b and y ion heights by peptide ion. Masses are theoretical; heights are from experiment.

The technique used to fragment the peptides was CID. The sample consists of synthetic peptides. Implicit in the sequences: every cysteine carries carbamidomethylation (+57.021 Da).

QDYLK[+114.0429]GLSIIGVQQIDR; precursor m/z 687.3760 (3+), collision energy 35
> 244.0928;10 "b2"
> 290.1459;120 "y2"
> 330.1772;20 "y5^2"
> 379.7114;20 "y6^2"
> 403.2299;100 "y3"
> 407.1561;50 "b3"
> 408.2221;30 "y7^2"
> 464.7642;200 "y8^2"
> 466.7455;20 "b7^2"
> 510.2614;20 "b8^2"
> 520.2402;120 "b4"
> 521.3062;70 "y9^2"
> 531.2885;230 "y4"
> 564.8222;50 "y10^2"
> 566.8035;200 "b9^2"
> 621.3643;10 "y11^2"
> 623.3455;150 "b10^2"
> 649.8750;40 "y12^2"
> 651.8563;70 "b11^2"
> 659.3471;300 "y5"
> 701.3904;40 "b12^2"
> 758.4155;220 "y6"
> 762.3781;50 "b5"
> 765.4197;120 "b13^2"
> 770.9439;60 "y13^2"
> 815.4370;1000 "y7"
> 819.3995;20 "b6"
> 827.4860;30 "y14^2"
> 829.4490;120 "b14^2"
> 885.9911;60 "b15^2"
> 909.0176;50 "y15^2"
> 928.5211;240 "y8"
> 932.4836;50 "b7"
> 943.5045;50 "b16^2"
> 966.5311;10 "y16^2"
> 1019.5156;30 "b8"
> 1041.6051;30 "y9"
> 1128.6372;30 "y10"
> 1132.5997;70 "b9"
> 1245.6837;20 "b10"

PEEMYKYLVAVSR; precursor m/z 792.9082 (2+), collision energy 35
> 227.1026;30 "b2"
> 262.1510;40 "y2"
> 356.1452;240 "b3"
> 361.2194;50 "y3"
> 389.6756;30 "b6^2"
> 432.2565;220 "y4"
> 468.2873;20 "y8^2"
> 487.1857;140 "b4"
> 531.3250;250 "y5"
> 549.8190;30 "y9^2"
> 615.3392;50 "y10^2"
> 644.4090;470 "y6"
> 650.2490;190 "b5"
> 662.3363;20 "b11^2"
> 679.8605;690 "y11^2"
> 744.3818;180 "y12^2"
> 778.3440;90 "b6"
> 807.4723;1000 "y7"
> 935.5673;720 "y8"
> 941.4073;110 "b7"
> 1054.4915;130 "b8"
> 1098.6306;550 "y9"
> 1153.5598;150 "b9"
> 1224.5969;60 "b10"
> 1229.6711;240 "y10"
> 1323.6653;60 "b11"
> 1358.7137;140 "y11"
> 1410.6974;20 "b12"
> 1487.7562;20 "y12"

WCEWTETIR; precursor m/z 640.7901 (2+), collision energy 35
> 288.2030;79 "y2"
> 347.1172;303 "b2"
> 389.2507;270 "y3"
> 476.1598;180 "b3"
> 518.2933;259 "y4"
> 547.7504;56 "y8^2"
> 619.3409;449 "y5"
> 662.2391;90 "b4"
> 763.2868;22 "b5"
> 805.4203;427 "y6"
> 892.3294;34 "b6"
> 934.4629;1000 "y7"
> 993.3771;11 "b7"
> 1094.4935;90 "y8"
> 1106.4612;22 "b8"

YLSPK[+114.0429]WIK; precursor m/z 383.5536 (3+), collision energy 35
> 147.1128;80 "y1"
> 260.1969;60 "y2"
> 277.1547;290 "b2"
> 344.7107;30 "y4^2"
> 352.1923;60 "b5^2"
> 364.1867;700 "b3"
> 393.2371;150 "y5^2"
> 436.7531;1000 "y6^2"
> 445.2320;160 "b6^2"
> 446.2762;130 "y3"
> 461.2395;40 "b4"
> 493.2951;100 "y7^2"
> 501.7740;30 "b7^2"
> 889.4567;10 "b6"

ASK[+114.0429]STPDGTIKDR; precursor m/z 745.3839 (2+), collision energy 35
> 290.1459;50 "y2"
> 401.2143;140 "b3"
> 418.2408;140 "y3"
> 488.2463;50 "b4"
> 501.7644;50 "y9^2"
> 531.3250;30 "y4"
> 536.7671;20 "b10^2"
> 545.2804;10 "y10^2"
> 589.2940;120 "b5"
> 632.3726;10 "y5"
> 666.3493;340 "y11^2"
> 686.3468;20 "b6"
> 689.3940;900 "y6"
> 709.8654;130 "y12^2"
> 801.3737;270 "b7"
> 804.4210;50 "y7"
> 858.3952;20 "b8"
> 901.4738;1000 "y8"
> 959.4429;20 "b9"
> 1002.5214;240 "y9"
> 1072.5270;80 "b10"
> 1089.5535;480 "y10"
> 1200.6219;20 "b11"
> 1315.6488;110 "b12"